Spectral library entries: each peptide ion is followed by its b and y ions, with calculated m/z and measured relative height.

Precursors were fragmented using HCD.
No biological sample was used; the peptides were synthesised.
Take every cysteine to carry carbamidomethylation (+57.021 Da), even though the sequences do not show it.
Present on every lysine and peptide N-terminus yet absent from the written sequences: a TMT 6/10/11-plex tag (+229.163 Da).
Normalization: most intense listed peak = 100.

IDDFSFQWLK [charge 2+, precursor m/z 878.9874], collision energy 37
343.2543[28] (b1)
376.2757[83] (y1)
458.2812[52] (b2)
489.3598[46] (y2)
573.3082[100] (b3)
675.4391[48] (y3)
720.3766[22] (b4)
803.4977[22] (y4)
807.4086[35] (b5)
950.5661[16] (y5)
954.4770[30] (b6)
1037.5981[19] (y6)
1082.5356[67] (b7)
1184.6665[34] (y7)
1268.6149[26] (b8)
1299.6935[17] (y8)
1381.6990[17] (b9)
1414.7205[20] (y9)

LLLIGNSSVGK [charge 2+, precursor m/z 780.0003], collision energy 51
343.2543[100] (b1)
376.2757[7] (y1)
433.2972[15] (y2)
456.3383[63] (b2)
532.3656[3] (y3)
569.4224[20] (b3)
619.3976[2] (y4)
682.5065[3] (b4)
706.4297[2] (y5)
739.5280[2] (b5)
877.4941[1] (y7)

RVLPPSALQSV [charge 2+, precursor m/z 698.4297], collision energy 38
118.0863[13] (y1)
205.1183[20] (y2)
333.1768[7] (y3)
386.2713[15] (b1)
396.7683[11] (b5++)
440.2843[41] (b6++)
475.8029[100] (b7++)
485.3397[12] (b2)
532.3449[74] (b8++)
596.3742[89] (b9++)
598.4238[42] (b3)
639.8902[17] (b10++)
695.4766[4] (b4)
701.3828[4] (y7)
798.4356[20] (y8)
879.5613[12] (b6)
950.5984[48] (b7)
1063.6825[36] (b8)
1191.7411[6] (b9)

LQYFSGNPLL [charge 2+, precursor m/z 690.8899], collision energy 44
245.1860[12] (y2)
342.2387[12] (y3)
343.2543[41] (b1)
471.3128[92] (b2)
634.3762[100] (b3)
781.4446[45] (b4)
868.4766[28] (b5)
925.4981[39] (b6)
1039.5410[54] (b7)